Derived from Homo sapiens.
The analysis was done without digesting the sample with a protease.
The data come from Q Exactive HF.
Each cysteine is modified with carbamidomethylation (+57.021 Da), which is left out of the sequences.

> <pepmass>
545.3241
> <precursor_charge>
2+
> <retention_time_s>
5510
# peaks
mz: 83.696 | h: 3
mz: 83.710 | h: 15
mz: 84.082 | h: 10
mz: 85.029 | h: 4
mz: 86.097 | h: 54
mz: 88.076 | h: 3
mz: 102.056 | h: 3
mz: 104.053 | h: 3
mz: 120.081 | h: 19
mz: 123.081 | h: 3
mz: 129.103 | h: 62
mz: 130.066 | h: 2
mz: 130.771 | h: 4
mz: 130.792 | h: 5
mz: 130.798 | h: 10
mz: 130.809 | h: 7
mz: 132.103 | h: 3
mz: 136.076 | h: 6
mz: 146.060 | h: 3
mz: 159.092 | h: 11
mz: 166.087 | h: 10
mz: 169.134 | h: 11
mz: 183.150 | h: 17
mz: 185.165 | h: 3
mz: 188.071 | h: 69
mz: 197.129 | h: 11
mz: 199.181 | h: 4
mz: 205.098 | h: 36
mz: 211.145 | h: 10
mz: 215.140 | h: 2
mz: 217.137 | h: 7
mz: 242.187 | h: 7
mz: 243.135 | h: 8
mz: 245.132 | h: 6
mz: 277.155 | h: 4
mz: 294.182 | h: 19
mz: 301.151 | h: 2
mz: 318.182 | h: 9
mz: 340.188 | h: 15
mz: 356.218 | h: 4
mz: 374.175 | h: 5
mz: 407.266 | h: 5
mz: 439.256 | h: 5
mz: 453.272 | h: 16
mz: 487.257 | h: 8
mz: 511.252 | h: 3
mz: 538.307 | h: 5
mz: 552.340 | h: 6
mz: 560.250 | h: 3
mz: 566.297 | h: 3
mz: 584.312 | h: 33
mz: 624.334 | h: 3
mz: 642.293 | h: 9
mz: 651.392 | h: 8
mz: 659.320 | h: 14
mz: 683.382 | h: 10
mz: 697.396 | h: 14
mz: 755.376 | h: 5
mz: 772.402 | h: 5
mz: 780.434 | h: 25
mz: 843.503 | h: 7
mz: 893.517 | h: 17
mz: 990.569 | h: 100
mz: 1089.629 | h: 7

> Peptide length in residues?
It has 9 residues.

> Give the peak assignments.
166.087 y(1) | 294.182 y(2) | 407.266 y(3) | 538.307 y(4) | 651.392 y(5) | 780.434 y(6) | 893.517 y(7) | 990.569 y(8) | 197.129 b(2) | 439.256 b(4) | 552.340 b(5) | 683.382 b(6) | 277.155 y(2)-NH3 | 169.134 a(2) | 340.188 internal PLE | 356.218 internal LEI | 374.175 internal EIM | 453.272 internal PLEI | 487.257 internal LEIM | 584.312 internal PLEIM | 697.396 internal PLEIMI | 84.082 immonium K-NH3 | 86.097 immonium L/I | 102.056 immonium E | 104.053 immonium M | 120.081 immonium F

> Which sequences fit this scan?
VPLEIMIKF
Probability correct: 99%
Lower-ranked matches: -

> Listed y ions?
y1, y2, y3, y4, y5, y6, y7 and y8.

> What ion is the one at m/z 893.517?
The ion y(7) accounts for m/z 893.517: the last 7 residues (LEIMIKF), charge 1+.